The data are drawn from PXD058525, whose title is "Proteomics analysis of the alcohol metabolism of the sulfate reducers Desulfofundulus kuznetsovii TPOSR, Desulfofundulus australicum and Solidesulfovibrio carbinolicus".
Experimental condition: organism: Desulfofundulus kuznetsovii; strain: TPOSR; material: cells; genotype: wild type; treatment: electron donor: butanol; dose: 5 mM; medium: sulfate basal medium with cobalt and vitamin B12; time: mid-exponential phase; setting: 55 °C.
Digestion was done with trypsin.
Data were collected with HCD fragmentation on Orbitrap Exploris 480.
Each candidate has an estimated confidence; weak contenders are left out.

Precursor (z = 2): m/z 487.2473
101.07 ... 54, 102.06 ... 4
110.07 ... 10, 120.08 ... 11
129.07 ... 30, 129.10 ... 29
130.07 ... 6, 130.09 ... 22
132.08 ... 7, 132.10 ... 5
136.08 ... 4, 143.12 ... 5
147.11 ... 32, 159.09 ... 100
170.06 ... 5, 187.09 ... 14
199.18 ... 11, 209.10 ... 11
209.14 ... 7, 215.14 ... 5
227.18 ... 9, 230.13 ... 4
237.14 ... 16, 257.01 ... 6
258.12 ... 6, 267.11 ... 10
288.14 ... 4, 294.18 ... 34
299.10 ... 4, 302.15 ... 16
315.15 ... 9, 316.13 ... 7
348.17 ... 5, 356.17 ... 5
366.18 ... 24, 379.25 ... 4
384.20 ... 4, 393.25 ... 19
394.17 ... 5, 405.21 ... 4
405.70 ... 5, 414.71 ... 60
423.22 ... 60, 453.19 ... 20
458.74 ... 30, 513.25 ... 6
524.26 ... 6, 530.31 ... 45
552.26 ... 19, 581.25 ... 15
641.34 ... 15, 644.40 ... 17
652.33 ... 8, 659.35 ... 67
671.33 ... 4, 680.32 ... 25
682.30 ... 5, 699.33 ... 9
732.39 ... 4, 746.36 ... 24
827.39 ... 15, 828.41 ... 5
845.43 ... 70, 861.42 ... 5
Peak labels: 147.11 y1 +K | 294.18 y2 +F | 393.25 y3 +V | 530.31 y4 +H | 659.35 y5 +E | 845.43 y6 +W | 423.22 y6++ | 458.74 y7++ +A | 129.07 b2 +GA | 315.15 b3 +W | 581.25 b5 +EH | 680.32 b6 +V | 827.39 b7 +F | 129.10 y1-H2O | 130.09 y1-NH3 | 641.34 y5-H2O | 828.41 y6-NH3 | 414.71 y6-NH3++ | 101.07 a2 | 209.14 int(HV-CO) | 230.13 int(AW-CO) | 237.14 int(HV) | 258.12 int(AW) | 267.11 int(EH) | 288.14 int(WE-CO) | 316.13 int(WE) | 348.17 int(EHV-H2O) | 366.18 int(EHV) | 384.20 int(HVF) | 453.19 int(WEH) | 513.25 int(EHVF) | 552.26 int(WEHV) | 102.06 imm(E) | 110.07 imm(H) | 120.08 imm(F) | 159.09 imm(W)
Candidate sequences:
1. GAWEHVFK - very high, 99%
Formula: C47H64N12O11 | Calculated mass: 972.4818 Da | Precursor error: -1.7 ppm | Cleavages seen: 7 of 7 | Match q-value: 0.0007 | Measured neutral mass: 972.480 Da